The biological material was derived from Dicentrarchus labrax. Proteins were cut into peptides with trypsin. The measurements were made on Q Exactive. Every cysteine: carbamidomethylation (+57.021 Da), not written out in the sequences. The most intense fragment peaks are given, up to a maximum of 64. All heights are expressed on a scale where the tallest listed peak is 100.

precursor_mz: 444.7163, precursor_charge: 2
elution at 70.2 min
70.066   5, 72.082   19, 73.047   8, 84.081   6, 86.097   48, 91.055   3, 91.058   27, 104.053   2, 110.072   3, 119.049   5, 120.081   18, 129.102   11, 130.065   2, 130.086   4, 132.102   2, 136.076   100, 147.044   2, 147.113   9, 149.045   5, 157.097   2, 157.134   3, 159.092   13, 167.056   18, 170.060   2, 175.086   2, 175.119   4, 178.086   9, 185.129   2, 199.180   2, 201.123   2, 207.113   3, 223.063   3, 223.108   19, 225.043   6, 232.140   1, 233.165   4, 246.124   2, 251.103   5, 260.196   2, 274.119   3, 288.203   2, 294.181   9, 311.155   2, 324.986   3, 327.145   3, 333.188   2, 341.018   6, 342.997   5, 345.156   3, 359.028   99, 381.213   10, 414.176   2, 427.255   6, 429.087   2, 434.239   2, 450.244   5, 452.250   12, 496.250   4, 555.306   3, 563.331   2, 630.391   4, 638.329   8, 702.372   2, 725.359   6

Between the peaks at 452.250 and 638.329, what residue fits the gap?
Observed 186.079, residue mass 186.079, matched to tryptophan (W).

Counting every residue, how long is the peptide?
7 residues in total.

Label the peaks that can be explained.
147.11 → y1+
294.18 → y2+
381.21 → y3+
452.25 → y4+
638.33 → y5+
725.36 → y6+
251.10 → b2+
129.10 → y1-H2O+
130.09 → y1-NH3+
434.24 → y4-H2O+
311.16 → y5-NH3++
223.11 → a2+
327.15 → internal SWA-H2O
345.16 → internal SWA
84.08 → K-NH3 immonium
120.08 → F immonium
136.08 → Y immonium
159.09 → W immonium

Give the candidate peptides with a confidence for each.
YSWASFK, very strong

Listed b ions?
b2.

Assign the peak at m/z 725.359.
What appears at m/z 725.359 is y6+, namely the last 6 residues (SWASFK), charge 1+.